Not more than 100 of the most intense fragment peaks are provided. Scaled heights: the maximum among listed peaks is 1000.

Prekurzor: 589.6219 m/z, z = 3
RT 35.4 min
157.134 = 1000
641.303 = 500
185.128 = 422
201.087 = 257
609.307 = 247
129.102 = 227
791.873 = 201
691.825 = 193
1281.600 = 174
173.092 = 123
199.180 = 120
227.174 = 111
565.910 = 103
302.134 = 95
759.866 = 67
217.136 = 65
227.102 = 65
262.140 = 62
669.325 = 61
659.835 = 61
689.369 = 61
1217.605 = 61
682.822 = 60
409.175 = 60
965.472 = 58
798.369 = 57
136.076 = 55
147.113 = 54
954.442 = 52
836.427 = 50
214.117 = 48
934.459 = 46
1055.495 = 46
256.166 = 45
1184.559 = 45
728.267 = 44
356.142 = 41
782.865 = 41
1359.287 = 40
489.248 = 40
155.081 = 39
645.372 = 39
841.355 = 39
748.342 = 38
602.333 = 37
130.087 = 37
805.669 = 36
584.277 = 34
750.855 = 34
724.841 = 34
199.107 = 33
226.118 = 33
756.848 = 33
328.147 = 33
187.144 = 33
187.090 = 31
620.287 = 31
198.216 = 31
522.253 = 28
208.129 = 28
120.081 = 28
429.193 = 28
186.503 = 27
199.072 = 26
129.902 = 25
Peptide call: ALAETPEEKEFLM(ox)DK (99%)
Explained intensity: 73% | Backbone bonds with an ion: 12 of 14 | Protein match: Membrane protein (CD630_10850, Q18AT7) | Protein positions: 353-367
What each peak is: imm. F 120.081; y_1-H2O 129.102; y_1-NH3 130.087; y_1 147.113; a_2 157.134; AE-CO internal 173.092; b_2 185.128; TP internal 199.107; AE internal 201.087; PE internal 227.102; b_3 256.166; y_2 262.140; AET internal 302.134; ETP internal 328.147; PEE internal 356.142; y_3 409.175; y_4 522.253; y_10-CH4SO^2 609.307; y_10^2 641.303; y_5 669.325; y_11-H2O^2 682.822; y_11^2 691.825; y_13-CH4SO^2 759.866; y_13-H2O^2 782.865; y_13^2 791.873; y_6 798.369; y_8 1055.495; y_9 1184.559; y_10-CH4SO 1217.605; y_10 1281.600

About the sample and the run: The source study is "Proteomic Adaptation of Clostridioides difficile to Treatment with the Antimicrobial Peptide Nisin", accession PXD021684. Source organism: Clostridioides difficile 630. Sonication lysis, membrane enrichment by ultracentrifugation with high-salt/carbonate washes, cytosolic supernatant; SDS-PAGE, lanes cut into slices, in-gel trypsin digestion; nanoLC C18 80 min gradient; cytosol on LTQ Orbitrap XL top5, membrane on Q Exactive top10. Sample details: strain: 630Δerm; genotype: wild type; material: cells; medium: brain heart infusion; treatment: none (control, before nisin); time: 0 min; extract: membrane fraction; method: Q Exactive, top10 DDA. Digestion was done with trypsin. Spectra were acquired by HCD fragmentation.